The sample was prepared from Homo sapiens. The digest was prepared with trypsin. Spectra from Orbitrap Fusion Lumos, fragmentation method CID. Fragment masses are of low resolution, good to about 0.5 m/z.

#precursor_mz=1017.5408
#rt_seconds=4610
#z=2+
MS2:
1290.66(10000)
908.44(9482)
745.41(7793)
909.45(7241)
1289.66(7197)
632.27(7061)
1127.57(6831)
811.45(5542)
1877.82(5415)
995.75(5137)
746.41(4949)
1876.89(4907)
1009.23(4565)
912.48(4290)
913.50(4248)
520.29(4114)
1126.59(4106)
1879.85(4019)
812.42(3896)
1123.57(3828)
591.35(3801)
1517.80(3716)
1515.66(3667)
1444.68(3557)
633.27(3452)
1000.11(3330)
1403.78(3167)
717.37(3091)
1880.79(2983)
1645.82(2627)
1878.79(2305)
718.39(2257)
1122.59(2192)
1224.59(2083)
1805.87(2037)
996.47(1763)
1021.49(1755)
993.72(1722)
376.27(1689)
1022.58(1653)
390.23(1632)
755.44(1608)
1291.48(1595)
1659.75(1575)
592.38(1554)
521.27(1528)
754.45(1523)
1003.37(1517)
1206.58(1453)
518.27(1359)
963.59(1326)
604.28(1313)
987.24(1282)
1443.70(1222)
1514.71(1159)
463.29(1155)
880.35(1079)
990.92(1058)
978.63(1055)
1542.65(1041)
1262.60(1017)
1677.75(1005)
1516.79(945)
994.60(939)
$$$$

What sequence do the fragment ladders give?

A precursor at m/z 1017.5408 with charge 2+ means a neutral mass of 2033.067 Da.

Take water plus a proton (19.018) as the start and read the y series from the C-terminus:
y1 376.27: +357.25 = K(+229.16)
y2 463.29: +87.02 = S
y3 520.29: +57.00 = G
y4 591.35: +71.06 = A
y5 754.45: +163.10 = Y
y6 811.45: +57.00 = G
y7 912.48: +101.03 = T
y9 1126.59: +214.11 = a gap (could be D + V, or L/I + T, in either order)
y10 1289.66: +163.07 = Y
y12 1516.79: +227.13 = a gap (could be A + R, or L/I + N, or Q + V, in either order)
The last y ion falls 517.28 short of MH+, which corresponds to a gap (could be C(+57.02) + Q, after taking off the terminal +229.16, in either order)

For the b series, read from the N-terminus and start from a proton (1.007):
b1 390.23: +389.22 = C(+57.02) with the terminal +229.16
b2 518.27: +128.04 = Q
b3 632.27: +114.00 = N
b4 745.41: +113.14 = L/I
b5 908.44: +163.03 = Y
b6 1021.49: +113.05 = L/I
b7 1122.59: +101.10 = T
b(n) 1443.70: +321.11 = an unresolved gap
b(n) 1514.71: +71.01 = A
From the end of the b ladder to the whole peptide (MH+, less water): 501.35 = an unresolved gap

The sequence assigned to this spectrum is (tmt)-C(cam)QNIYLTTGYAGSK(tmt), and its computed mass is 2033.066 Da. The mass differences alone cannot distinguish L from I.

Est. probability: 0.99
Fragment matches:
- 376.27: y1
- 390.23: b1
- 463.29: y2
- 518.27: b2
- 520.29: y3
- 521.27: y3+i
- 591.35: y4
- 592.38: y4+i
- 604.28: a3
- 632.27: b3
- 633.27: b3+i
- 717.37: a4
- 745.41: b4
- 754.45: y5
- 811.45: y6
- 880.35: a5
- 908.44: b5
- 912.48: y7
- 996.47: y8-NH3
- 1003.37: b6-H2O
- 1021.49: b6
- 1122.59: b7
- 1126.59: y9
- 1206.58: b8-NH3
- 1262.60: b9-H2O
- 1289.66: y10
- 1443.70: b10
- 1514.71: b11
- 1516.79: y12